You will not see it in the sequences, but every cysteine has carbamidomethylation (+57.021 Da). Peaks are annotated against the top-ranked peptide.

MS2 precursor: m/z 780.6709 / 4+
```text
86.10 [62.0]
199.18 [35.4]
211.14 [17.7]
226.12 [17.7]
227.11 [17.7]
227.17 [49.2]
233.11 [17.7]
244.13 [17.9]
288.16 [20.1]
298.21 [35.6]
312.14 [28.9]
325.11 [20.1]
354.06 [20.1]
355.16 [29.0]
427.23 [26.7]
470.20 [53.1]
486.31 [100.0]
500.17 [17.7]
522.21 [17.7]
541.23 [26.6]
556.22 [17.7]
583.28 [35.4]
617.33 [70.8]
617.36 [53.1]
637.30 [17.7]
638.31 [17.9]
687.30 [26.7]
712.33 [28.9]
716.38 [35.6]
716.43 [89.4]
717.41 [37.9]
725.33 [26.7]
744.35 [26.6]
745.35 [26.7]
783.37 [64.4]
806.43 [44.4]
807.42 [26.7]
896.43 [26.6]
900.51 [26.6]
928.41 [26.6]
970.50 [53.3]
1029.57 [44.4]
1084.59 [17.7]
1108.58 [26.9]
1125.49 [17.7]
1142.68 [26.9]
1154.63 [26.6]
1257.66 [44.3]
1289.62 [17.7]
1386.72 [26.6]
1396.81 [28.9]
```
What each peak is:
ion	m/z
imm L/I	86.10
a_2	199.18
b_2	227.17
b_3	298.21
internal PQE	355.16
internal NIAQ	427.23
y_4	486.31
y_6	716.43
y_14²⁺	806.43
b_9	970.50
y_9	1029.57
y_10	1142.68
b_11	1154.63
y_11	1257.66
y_12	1386.72
Ranking: {"LLAVEACVNIAQLLPQEDLEALVMPTLR": "90%"}
Mods: only the fixed ones
Chemical formula: C138H235N35O42S2
Calculated monoisotopic mass: 3118.6770 Da
Precursor mass error: -7.2 ppm
Explained intensity: 41%
Bond coverage: 11 of 27
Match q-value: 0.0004
Protein match: Serine/threonine-protein phosphatase 2A 65 kDa regulatory subunit A alpha isoform (PPP2R1A, P30153)
Organism: Homo sapiens

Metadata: Origin (species): Homo sapiens. The peptides come from proteins digested with trypsin. The instrument used was TripleTOF 5600.